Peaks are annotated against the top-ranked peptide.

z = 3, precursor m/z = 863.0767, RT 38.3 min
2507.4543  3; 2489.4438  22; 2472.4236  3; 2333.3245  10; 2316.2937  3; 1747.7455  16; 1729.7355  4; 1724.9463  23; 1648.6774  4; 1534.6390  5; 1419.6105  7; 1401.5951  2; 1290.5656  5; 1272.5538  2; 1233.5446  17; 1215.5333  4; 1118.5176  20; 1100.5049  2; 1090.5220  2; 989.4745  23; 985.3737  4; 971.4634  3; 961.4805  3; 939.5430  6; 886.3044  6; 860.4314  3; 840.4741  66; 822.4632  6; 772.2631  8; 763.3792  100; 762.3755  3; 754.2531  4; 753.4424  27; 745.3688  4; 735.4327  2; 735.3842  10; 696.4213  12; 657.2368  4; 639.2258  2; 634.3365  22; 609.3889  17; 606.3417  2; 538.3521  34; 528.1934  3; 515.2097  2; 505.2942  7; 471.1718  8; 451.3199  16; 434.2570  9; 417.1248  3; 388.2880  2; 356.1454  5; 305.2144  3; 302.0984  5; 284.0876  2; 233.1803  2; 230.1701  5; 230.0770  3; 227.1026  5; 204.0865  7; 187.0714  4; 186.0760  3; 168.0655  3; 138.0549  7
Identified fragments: y1 = 451.3199, y2 = 538.3521, y3 = 609.3889, y4 = 696.4213, y5 = 753.4424, y6 = 840.4741, y7 = 939.5430, b1 = 434.2570, b2 = 505.2942, b3 = 634.3365, b4 = 763.3792, b5 = 860.4314, b6 = 989.4745, b7 = 1118.5176, b8 = 1233.5446, b9 = 1290.5656, b10 = 1419.6105, b11 = 1534.6390, b12 = 1648.6774, b13 = 1747.7455, y5-H2O = 735.4327, y6-H2O = 822.4632, b4-H2O = 745.3688, b6-H2O = 971.4634, b7-H2O = 1100.5049, b8-H2O = 1215.5333, b9-H2O = 1272.5538, b10-H2O = 1401.5951, b13-H2O = 1729.7355, a3 = 606.3417, a4 = 735.3842, a6 = 961.4805, a7 = 1090.5220, internal GE = 187.0714, internal EP = 227.1026, internal DN = 230.0770, internal EDG-H2O = 284.0876, internal EDG = 302.0984, internal EEP = 356.1454, internal DGED = 417.1248, internal PEED = 471.1718, internal PEEDG = 528.1934, internal PEEDGE = 657.2368, tag ion = 305.2144
Candidates, best first:
1. [+304.2071]-EAEEPEEDGEDNVSGSASK[+304.2071] (very strong)
Elemental formula: C93[13C]14H169N23[15N]4O46
Error: +0.6 ppm
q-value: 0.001
Source protein: Microtubule-associated protein 1B (Map1b, P15205)
Cleavage: one end was not made by the enzyme
Residues the ladder does not order: none

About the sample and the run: This one is from Rattus norvegicus. Experimental condition: material: hippocampus; time: young adult (8 weeks old at start); tmt mix: ethanol gavage and water gavage rats; fraction: 22. Peptides were generated by digestion with trypsin. Acquisition instrument: Q Exactive HF.